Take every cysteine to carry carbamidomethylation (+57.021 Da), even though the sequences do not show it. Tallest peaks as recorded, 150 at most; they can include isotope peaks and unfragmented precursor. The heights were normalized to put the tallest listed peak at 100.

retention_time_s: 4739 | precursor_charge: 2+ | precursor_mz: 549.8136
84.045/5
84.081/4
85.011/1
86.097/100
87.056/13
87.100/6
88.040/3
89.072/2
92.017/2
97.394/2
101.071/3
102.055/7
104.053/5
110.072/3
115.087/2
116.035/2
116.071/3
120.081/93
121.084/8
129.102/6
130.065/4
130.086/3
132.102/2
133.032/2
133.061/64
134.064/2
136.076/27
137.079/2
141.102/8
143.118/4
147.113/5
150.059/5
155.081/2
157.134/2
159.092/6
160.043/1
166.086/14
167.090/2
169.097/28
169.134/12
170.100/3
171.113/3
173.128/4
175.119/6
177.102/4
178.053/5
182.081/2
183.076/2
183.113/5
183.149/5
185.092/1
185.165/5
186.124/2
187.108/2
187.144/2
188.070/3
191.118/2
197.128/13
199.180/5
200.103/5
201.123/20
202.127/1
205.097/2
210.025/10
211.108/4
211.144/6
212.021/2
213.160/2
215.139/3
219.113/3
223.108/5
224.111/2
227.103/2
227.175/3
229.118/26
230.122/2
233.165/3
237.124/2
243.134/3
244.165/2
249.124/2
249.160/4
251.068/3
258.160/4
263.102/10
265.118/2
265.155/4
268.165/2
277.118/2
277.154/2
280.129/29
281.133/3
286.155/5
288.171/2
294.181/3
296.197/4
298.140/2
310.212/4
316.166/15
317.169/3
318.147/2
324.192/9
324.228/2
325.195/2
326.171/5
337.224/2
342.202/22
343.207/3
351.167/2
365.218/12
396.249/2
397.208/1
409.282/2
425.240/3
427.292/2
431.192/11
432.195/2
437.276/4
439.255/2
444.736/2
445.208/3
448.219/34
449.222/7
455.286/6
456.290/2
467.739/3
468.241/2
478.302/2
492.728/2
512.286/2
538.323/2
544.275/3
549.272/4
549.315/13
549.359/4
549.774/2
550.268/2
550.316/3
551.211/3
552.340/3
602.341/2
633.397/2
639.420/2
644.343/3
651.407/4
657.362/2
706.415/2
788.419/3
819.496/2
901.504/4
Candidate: EVILPVPAFN 99%
Modified residues: none; Molecular formula: C53H83N11O14; Intensity explained: 67%; Bond coverage: 8 of 9; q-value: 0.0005; Observed mass: 1097.613 Da; Order not fixed by the main ion series: E1-V2
Identified fragments: 86.097 L/I immonium, 120.081 F immonium, 133.061 y1, 448.219 y4, 280.129 y2, 169.097 internal-PA, 229.118 b2, 342.202 b3, 201.123 a2, 316.166 internal-PAF, 87.056 N immonium, 197.128 internal-PV, 169.134 internal-PV-CO, 365.218 internal-PVPA, 431.192 y4-NH3, 263.102 y2-NH3, 324.192 b3-H2O, 141.102 internal-PA-CO, 121.084 F immonium 13C, 449.222 y4 13C, 102.055 a1, 87.100 L/I immonium 13C, 211.144 internal-LP, 455.286 b4, 199.180 internal-IL-CO, 183.149 internal-LP-CO, 84.045 E-H2O immonium, 185.165 internal-VI-CO, 310.212 internal-LPV, 437.276 b4-H2O, 651.407 b6, 211.108 b2-H2O, 227.175 internal-IL, 281.133 y2 13C, 317.169 internal-PAF 13C, 644.343 y6, 552.340 b5, 219.113 internal-AF, 343.207 b3 13C, 294.181 internal-PVP, 170.100 internal-PA 13C, 324.228 internal-ILP, 191.118 internal-AF-CO, 512.286 internal-PVPAF, 351.167 y3, 134.064 y1 13C, 633.397 b6-H2O, 432.195 y4-NH3 13C, 213.160 internal-VI, 230.122 b2 13C, 427.292 a4, 268.165 internal-VPA, 819.496 b8, 116.035 y1-NH3, 456.290 b4 13C, 325.195 b3-H2O 13C, 202.127 a2 13C

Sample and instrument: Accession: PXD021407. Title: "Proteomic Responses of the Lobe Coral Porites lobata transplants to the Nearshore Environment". The sample material stems from Porites lobata. Experimental condition: material: coral fragment; extract: host S9 post-mitochondrial protein fraction, tryptic digest. Proteins were subjected to digestion with trypsin. The mass spectrometer used was Q Exactive, with HCD as the fragmentation method.